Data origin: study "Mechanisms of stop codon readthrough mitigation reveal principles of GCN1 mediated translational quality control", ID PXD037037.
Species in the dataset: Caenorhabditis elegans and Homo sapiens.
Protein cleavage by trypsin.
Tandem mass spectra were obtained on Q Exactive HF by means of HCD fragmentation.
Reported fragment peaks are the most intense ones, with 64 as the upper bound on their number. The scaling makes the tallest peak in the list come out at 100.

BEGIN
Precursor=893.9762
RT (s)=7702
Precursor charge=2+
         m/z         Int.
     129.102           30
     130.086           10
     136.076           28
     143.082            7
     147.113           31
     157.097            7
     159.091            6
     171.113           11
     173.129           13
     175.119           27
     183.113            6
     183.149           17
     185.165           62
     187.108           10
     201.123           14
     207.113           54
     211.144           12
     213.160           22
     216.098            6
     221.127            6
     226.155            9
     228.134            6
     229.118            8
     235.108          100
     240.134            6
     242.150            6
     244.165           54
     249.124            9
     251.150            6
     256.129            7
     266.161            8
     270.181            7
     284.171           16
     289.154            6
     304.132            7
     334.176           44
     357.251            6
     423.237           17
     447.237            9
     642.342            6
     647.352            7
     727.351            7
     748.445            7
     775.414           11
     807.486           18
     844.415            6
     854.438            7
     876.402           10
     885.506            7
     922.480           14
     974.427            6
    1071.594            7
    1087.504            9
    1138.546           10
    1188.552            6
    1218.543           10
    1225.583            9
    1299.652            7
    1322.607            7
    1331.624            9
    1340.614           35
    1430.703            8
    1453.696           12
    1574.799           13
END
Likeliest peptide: VIGSTEESVHFLMLPK (0.99)
Modified residues: none; Monoisotopic mass: 1785.9335 Da; Precursor mass error: +2.4 ppm; Explained intensity: 29%; From protein: Isoleucine--tRNA ligase, cytoplasmic (iars-1, Q21926); Residues: 786-801; Observed mass: 1785.938 Da
Peak identities: y1-H2O = 129.102; y1-NH3 = 130.086; y1 = 147.113; a2 = 185.165; b2 = 213.160; y2-H2O = 226.155; y2 = 244.165; b3 = 270.181; y3 = 357.251; y6 = 748.445; y7 = 885.506; y9 = 1071.594; b12 = 1299.652; b13 = 1430.703; y14 = 1574.799